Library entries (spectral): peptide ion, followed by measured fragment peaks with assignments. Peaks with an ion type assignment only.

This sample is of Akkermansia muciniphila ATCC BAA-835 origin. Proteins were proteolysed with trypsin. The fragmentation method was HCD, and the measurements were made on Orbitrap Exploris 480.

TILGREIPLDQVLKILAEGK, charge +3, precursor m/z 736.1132
101.071 19 immonium Q
102.055 13 immonium E
129.102 100 y1-H2O
147.113 12 y1
183.149 10 internal IP-CO
186.125 9 y2-H2O
187.144 44 a2
204.134 38 y2
211.145 7 internal IP
215.139 30 b2
228.135 7 internal QV
242.188 7 internal LK
243.135 10 internal EI
315.169 7 y3-H2O
404.214 16 y4
436.285 8 y8++
440.768 8 b8++
454.231 11 internal PLDQ
517.297 15 y5
541.340 14 b5
549.843 7 y10++
618.849 14 b11++
630.385 24 y6
668.387 10 b12++
730.426 12 precursor-NH3+++
758.479 30 y7
783.472 62 b7
845.516 10 b15++
871.567 37 y8
970.626 9 y9
993.606 11 b9
996.588 17 y18++
1108.631 34 b10
1236.701 18 b11
1335.768 12 b12
1448.856 8 b13
How sure: firm, 99%

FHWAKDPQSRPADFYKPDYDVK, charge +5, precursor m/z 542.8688
110.071 16 immonium H
120.081 27 immonium F
129.102 100 y1-H2O
130.087 12 y1-NH3
136.076 33 immonium Y
147.113 29 y1
159.092 11 immonium W
213.087 8 internal DP
246.181 69 y2
257.140 18 a2
285.135 63 b2
368.680 11 y6++
393.190 17 b6++
471.212 17 b3
491.178 25 internal PDYD
501.243 15 internal WAKD
513.455 7 y21^5
524.272 10 y4
610.297 7 y15+++
642.651 32 y16+++
680.995 6 y17+++
736.353 36 y6
768.868 14 b13++
785.375 9 b6
842.403 10 b14++
963.472 6 y16++
How sure: firm, 99%

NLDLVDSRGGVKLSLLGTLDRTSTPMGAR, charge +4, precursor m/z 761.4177
175.119 10 y1
200.139 69 a2
228.134 37 b2
343.161 18 b3
456.244 6 b4
488.754 11 y9++
681.845 29 y13++
684.389 6 b13++
732.905 8 y28++++
733.158 10 y28++++ 13C
738.386 25 y14++
791.773 25 y23+++
794.929 9 y15++
830.119 23 y24+++
838.442 37 y16++
863.143 31 y25+++
894.979 18 y17++
895.487 22 y17++ 13C
900.832 31 y26+++
913.476 8 b8
933.166 6 b27+++
939.180 100 y27+++
953.476 8 b9-NH3
1126.587 7 b11
How sure: firm, 99%

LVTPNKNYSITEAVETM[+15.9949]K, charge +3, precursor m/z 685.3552
129.102 25 y1-H2O
136.076 40 immonium Y
147.113 9 y1
185.165 100 a2
201.123 10 internal VT
203.103 15 internal TE-CO
212.103 9 internal PN
213.160 78 b2
231.098 21 internal TE
294.148 16 y2
302.135 9 internal TEA
314.207 29 b3
331.198 12 y3-CH4SO
340.198 12 internal PNK
395.196 35 y3
460.241 16 y4-CH4SO
500.267 10 b9-H2O++
506.225 11 y4-H2O
524.239 36 y4
559.308 16 y5-CH4SO
623.307 38 y5
630.346 30 y6-CH4SO
694.344 59 y6
704.335 18 internal PNKNYS
759.388 23 y7-CH4SO
767.446 11 b7
805.380 24 y7-H2O
823.387 35 y7
860.437 40 y8-CH4SO
870.928 18 y15++
889.454 14 y16-CH4SO++
921.451 21 y16++
924.436 62 y8
930.503 11 b8
973.520 8 y9-CH4SO
999.525 23 b9-H2O
1017.536 27 b9
1037.520 11 y9
1124.551 12 y10
1130.612 9 b10
How sure: firm, 99%

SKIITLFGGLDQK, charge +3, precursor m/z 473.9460
120.081 100 immonium F
129.102 10 y1-H2O
143.118 3 internal GL-CO
147.113 4 y1
171.112 4 internal GL
177.103 2 internal FG-CO
187.144 5 internal IT-CO
199.108 2 b2-NH3
205.098 4 internal FG
215.140 3 internal IT
216.134 6 b2
227.175 2 internal II
228.134 3 internal GGL
244.093 2 internal DQ
257.161 6 y2-H2O
258.145 15 y2-NH3
262.118 3 internal FGG
275.171 13 y2
286.140 2 internal GLD
310.213 3 internal IIT-H2O
311.208 3 b3-H2O
328.225 3 internal IIT
329.220 6 b3
343.161 6 internal GGLD
382.700 8 y7++
390.199 14 y3
441.307 2 internal IITL
442.303 7 b4
503.284 6 y4
515.354 2 a5
525.340 17 b5-H2O
543.351 24 b5
560.304 18 y5
599.316 2 y6-H2O
600.300 2 y6-NH3
617.325 75 y6
628.438 4 a6
638.422 10 b6-H2O
656.435 21 b6
764.394 28 y7
877.479 2 y8
How sure: firm, 99%